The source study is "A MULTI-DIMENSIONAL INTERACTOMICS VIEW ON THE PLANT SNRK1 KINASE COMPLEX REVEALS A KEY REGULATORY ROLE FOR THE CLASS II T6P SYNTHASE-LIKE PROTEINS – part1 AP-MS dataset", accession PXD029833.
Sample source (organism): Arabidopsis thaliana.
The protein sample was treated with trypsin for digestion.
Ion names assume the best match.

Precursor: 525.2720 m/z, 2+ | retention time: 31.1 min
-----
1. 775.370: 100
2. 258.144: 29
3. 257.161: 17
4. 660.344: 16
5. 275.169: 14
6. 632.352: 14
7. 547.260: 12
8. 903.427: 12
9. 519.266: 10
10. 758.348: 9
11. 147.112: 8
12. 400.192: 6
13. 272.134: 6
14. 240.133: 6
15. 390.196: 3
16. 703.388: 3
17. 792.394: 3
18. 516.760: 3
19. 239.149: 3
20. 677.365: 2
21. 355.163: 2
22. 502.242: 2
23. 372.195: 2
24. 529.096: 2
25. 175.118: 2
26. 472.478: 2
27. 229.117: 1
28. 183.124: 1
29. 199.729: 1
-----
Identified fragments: 147.11 is y1 +K, 275.17 is y2 +Q, 390.20 is y3 +D, 272.13 is b2 +RD, 400.19 is b3 +Q, 547.26 is b4 +F, 660.34 is b5 +L, 775.37 is b6 +D, 903.43 is b7 +Q, 257.16 is y2-H2O, 258.14 is y2-NH3, 758.35 is b6-NH3, 372.20 is a3, 519.27 is a4, 632.35 is a5, 516.76 is prec-NH3++, 229.12 is internal LD
Sequence: RDQFLDQK
Reliability: almost certain
Calculated monoisotopic mass: 1048.5302 Da; Mass error: -0.7 ppm; Cleavages seen: 6 of 7; Protein: Alpha,alpha-trehalose-phosphate synthase [UDP-forming] 5 (TPS5, O23617); Position in protein: 328-335; Species: Arabidopsis thaliana; Termini: one end was not made by the enzyme